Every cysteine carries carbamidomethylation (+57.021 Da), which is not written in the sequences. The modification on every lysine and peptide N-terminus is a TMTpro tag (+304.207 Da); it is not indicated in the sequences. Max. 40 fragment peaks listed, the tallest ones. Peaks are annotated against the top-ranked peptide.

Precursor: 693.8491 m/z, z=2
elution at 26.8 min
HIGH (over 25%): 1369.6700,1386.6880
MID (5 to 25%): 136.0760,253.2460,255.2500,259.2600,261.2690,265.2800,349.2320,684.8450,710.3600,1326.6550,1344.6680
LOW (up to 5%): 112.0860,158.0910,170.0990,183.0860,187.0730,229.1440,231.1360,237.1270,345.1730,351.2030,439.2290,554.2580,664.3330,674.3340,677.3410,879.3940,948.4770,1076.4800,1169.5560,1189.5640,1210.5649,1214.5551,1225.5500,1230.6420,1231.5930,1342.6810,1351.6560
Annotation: 439.2290 (y3 +TYR) | 554.2580 (y4 +D) | 710.3600 (y5 +R) | 677.3410 (b4) | 948.4770 (b6 +RD) | 158.0910 (y1-NH3) | 879.3940 (y7-NH3) | 684.8450 (p-H2O^2+) | 1386.6880 (p) | 112.0860 (imm. R-NH3) | 136.0760 (imm. Y)
Top candidate: GEADRDTYR, 0.90
Error: -1.7 ppm
Intensity explained: 42%
Backbone bonds with an ion: 3 of 8
Order taken from the database: G1-D4, T7-R9

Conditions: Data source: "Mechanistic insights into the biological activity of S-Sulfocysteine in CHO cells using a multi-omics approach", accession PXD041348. Source organism: Cricetulus griseus. Sample conditions: run type: fraction series; strain: CHO-K1 GS; material: cells; extract: tryptic peptides, high pH reversed-phase fraction; fraction: fraction 1. The sample was digested using trypsin. Instrument: timsTOF Pro.